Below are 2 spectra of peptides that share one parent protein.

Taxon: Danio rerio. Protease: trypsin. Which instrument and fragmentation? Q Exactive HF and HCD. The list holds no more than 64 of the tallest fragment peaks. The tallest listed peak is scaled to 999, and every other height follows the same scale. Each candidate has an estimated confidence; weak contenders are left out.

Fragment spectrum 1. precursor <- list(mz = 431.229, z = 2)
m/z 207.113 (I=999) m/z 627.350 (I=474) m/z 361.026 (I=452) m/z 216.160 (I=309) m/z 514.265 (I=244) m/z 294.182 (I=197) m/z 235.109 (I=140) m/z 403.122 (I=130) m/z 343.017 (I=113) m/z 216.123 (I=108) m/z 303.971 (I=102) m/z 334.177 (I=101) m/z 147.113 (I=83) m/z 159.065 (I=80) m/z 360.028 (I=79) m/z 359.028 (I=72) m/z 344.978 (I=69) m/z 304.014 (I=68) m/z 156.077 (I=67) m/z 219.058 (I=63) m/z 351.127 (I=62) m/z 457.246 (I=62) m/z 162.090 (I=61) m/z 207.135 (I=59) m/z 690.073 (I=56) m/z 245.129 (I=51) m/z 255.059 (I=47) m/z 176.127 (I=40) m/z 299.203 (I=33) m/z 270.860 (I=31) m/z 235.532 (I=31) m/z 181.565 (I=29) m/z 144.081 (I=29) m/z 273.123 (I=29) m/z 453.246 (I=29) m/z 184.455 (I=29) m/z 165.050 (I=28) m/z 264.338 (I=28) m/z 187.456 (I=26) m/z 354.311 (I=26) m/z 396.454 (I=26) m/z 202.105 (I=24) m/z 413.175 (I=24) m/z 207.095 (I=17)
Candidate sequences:
#1 SFLGYFK 99%
Assignments: 147.11 (y1), 294.18 (y2), 457.25 (y3), 514.27 (y4), 627.35 (y5), 235.11 (b2), 207.11 (a2), 334.18 (int LGY)

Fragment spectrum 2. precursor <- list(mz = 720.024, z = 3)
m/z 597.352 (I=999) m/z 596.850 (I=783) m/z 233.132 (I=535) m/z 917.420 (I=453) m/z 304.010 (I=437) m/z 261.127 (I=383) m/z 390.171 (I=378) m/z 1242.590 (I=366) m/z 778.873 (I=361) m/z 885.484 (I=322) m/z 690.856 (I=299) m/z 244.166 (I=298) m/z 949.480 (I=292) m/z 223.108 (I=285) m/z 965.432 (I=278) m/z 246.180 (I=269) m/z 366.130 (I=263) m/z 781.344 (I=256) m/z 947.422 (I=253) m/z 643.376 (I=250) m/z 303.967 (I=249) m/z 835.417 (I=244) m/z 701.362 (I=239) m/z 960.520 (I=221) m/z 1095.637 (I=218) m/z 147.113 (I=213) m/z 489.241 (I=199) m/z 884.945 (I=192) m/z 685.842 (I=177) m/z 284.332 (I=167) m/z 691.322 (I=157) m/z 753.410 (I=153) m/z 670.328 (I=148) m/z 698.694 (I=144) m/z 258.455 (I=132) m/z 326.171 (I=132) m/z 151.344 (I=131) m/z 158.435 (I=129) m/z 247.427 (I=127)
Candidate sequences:
#1 M(ox)LEVLGEKPDLPEGASDDVK 99%
Assignments: 147.11 (y1), 246.18 (y2), 691.32 (y7), 917.42 (y9), 1242.59 (y12), 685.84 (y13(2+)), 778.87 (y15(2+)), 835.42 (y16(2+)), 884.95 (y17(2+)), 949.48 (y18(2+)), 261.13 (b2), 390.17 (b3), 489.24 (b4), 326.17 (b3-64), 233.13 (a2), 698.69 (parent-64(3+))

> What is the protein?
Gelsolin (gsna, A0A8M9P366).

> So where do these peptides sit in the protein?
SFLGYFK (104-110), MLEVLGEKPDLPEGASDDVK (218-237).

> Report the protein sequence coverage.
27 of 738 residues covered (4%).